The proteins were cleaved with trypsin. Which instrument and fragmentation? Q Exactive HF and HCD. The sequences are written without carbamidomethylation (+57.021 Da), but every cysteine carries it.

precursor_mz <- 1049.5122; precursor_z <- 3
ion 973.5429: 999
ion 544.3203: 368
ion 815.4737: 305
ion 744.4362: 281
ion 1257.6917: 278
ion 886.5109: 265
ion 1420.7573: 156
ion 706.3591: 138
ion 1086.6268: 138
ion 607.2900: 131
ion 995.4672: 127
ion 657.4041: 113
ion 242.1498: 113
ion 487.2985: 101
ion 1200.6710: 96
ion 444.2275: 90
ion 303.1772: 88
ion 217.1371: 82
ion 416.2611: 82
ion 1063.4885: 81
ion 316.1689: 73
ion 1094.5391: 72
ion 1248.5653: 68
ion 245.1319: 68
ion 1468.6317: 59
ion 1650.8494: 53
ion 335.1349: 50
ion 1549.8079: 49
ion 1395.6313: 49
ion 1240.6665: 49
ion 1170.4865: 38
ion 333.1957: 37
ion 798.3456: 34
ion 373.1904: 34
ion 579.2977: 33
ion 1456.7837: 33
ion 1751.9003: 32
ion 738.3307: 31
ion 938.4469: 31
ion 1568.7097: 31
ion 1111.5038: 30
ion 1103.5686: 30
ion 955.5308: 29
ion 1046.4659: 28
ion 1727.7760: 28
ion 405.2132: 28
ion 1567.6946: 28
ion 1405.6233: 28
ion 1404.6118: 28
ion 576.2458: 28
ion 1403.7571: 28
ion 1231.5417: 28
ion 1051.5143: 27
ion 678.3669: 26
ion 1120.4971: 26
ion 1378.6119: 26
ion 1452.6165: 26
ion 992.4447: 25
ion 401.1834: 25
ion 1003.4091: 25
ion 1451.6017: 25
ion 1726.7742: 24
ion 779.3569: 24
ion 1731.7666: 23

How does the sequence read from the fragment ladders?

Precursor m/z 1049.5122, charge 3+, neutral mass 3145.515 Da.

The y-ion series, read from the C-terminus, with a start of 19.018 (water plus a proton):
y2 303.1772: +284.1594 = a gap (could be Q + R, in either order)
y3 416.2611: +113.0839 = L/I
y4 487.2985: +71.0374 = A
y5 544.3203: +57.0218 = G
y6 657.4041: +113.0838 = L/I
y7 744.4362: +87.0321 = S
y8 815.4737: +71.0375 = A
y9 886.5109: +71.0372 = A
y10 973.5429: +87.0320 = S
y11 1086.6268: +113.0839 = L/I
y12 1200.6710: +114.0442 = N
y13 1257.6917: +57.0207 = G
y14 1420.7573: +163.0656 = Y
y15 1549.8079: +129.0506 = E
y16 1650.8494: +101.0415 = T
y17 1751.9003: +101.0509 = T
Step from the final y ion to the whole peptide (MH+): 1394.62 = unidentified residues

b ions, from the N-terminus, starting at a proton (1.007):
b? 316.1689: +315.1616 = unidentified residues
b? 444.2275: +128.0586 = Q
b? 607.2900: +163.0625 = Y
b? 706.3591: +99.0691 = V
b? 992.4447: +286.0856 = unidentified residues
b? 1063.4885: +71.0438 = A
b? 1248.5653: +185.0768 = a gap (could be A + N, or G + Q, in either order)
b? 1395.6313: +147.0660 = F
b? 1726.7742: +331.1429 = unidentified residues

Sequence with mass gaps: <gap 315.1616>QYV<gap 286.0856>A<gap 185.0768>FTTEYGNLSAASLGAL<gap 284.1594>. Each L may be isoleucine.

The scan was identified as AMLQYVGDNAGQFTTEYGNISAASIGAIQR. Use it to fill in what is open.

- AML: calculated 315.162, observed 315.1616
- GDN: calculated 286.091, observed 286.0856
- GQ: calculated 185.080, observed 185.0768
- QR: calculated 284.160, observed 284.1594
The whole peptide comes to 3145.514 Da, against 3145.515 measured.

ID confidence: 0.99
Peak labels: {"int. LQ": 242.1498, "y2+": 303.1772, "b3+": 316.1689, "int. YGN": 335.1349, "int. MLQ": 373.1904, "int. LQY": 405.2132, "y3+": 416.2611, "b4+": 444.2275, "y4+": 487.2985, "y5+": 544.3203, "a5+": 579.2977, "b5+": 607.2900, "y6+": 657.4041, "a6+": 678.3669, "b6+": 706.3591, "y7+": 744.4362, "y8+": 815.4737, "y9+": 886.5109, "y10-H2O+": 955.5308, "y10+": 973.5429, "b9+": 992.4447, "b10-NH3+": 1046.4659, "b10+": 1063.4885, "y11+": 1086.6268, "y12+": 1200.6710, "b12-NH3+": 1231.5417, "y13-NH3+": 1240.6665, "b12+": 1248.5653, "y13+": 1257.6917, "b13-NH3+": 1378.6119, "b13+": 1395.6313, "y14+": 1420.7573, "y15+": 1549.8079, "y16+": 1650.8494, "b16+": 1726.7742, "b16+ 13C": 1727.7760, "y17+": 1751.9003}
Likely interfering peptide: MLVDGECDHLPEQAFYM(ox)VGSIDEAFEK (3+, m/z 1049.47): b2+ 245.1319, y6+ 738.3307, y8+ 938.4469, y9+ 995.4672, y10+ 1094.5391, b10+ 1170.4865